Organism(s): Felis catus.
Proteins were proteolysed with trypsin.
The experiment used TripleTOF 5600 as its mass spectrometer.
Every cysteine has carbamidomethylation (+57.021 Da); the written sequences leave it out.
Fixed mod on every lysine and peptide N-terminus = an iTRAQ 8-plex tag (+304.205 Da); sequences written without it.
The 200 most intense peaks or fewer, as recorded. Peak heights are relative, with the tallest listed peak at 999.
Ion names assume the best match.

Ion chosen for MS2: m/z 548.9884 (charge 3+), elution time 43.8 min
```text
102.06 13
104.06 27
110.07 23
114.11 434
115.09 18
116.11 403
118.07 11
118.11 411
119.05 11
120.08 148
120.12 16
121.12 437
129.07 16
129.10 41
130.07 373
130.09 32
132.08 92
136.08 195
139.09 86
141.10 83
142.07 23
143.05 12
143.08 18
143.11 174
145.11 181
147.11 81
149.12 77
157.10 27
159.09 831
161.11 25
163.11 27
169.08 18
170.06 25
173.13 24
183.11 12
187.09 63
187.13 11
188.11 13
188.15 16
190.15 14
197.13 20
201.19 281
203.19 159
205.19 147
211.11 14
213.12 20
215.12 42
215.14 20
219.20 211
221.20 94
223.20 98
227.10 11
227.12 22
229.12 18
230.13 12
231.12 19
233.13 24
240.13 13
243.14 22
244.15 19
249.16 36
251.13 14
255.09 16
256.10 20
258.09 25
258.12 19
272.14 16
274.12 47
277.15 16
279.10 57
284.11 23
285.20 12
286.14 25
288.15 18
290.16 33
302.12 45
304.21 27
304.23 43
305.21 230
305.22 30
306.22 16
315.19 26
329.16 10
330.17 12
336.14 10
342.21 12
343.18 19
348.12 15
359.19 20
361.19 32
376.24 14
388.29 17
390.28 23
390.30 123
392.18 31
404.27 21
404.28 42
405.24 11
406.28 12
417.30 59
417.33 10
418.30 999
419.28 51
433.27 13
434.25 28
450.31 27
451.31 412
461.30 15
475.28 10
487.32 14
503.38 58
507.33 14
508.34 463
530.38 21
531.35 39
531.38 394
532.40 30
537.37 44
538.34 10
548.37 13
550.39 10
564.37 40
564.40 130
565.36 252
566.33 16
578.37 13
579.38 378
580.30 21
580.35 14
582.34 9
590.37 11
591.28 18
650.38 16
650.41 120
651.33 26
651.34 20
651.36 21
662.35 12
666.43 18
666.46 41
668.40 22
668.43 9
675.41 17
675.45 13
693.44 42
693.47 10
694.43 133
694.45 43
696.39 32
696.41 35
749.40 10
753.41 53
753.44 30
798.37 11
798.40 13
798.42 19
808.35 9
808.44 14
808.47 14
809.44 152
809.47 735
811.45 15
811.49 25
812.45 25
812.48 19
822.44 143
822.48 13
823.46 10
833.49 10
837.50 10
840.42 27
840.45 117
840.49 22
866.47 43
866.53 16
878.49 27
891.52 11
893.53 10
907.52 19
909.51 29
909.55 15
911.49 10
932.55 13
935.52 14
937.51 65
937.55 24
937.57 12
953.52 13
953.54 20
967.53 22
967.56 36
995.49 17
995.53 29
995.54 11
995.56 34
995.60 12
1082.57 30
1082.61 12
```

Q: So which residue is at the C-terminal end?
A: Lysine, K.

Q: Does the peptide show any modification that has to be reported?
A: No.

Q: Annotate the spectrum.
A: 451.31 (y(1)) | 508.34 (y(2)) | 579.38 (y(3)) | 650.41 (y(4)) | 418.30 (b(1)) | 531.38 (b(2)) | 694.45 (b(3)) | 809.47 (b(4)) | 995.56 (b(5)) | 390.30 (a(1)) | 503.38 (a(2)) | 666.46 (a(3)) | 967.56 (a(5)) | 249.16 (LY-CO internal) | 258.12 (WA internal) | 277.15 (LY internal) | 279.10 (YD internal) | 392.18 (LYD internal) | 136.08 (immonium Y) | 159.09 (immonium W) | 305.21 (intact tag) | 114.11 (tag reporter) | 116.11 (tag reporter) | 118.11 (tag reporter) | 120.12 (tag reporter)

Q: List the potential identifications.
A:
  ILYDWAAGK, 99%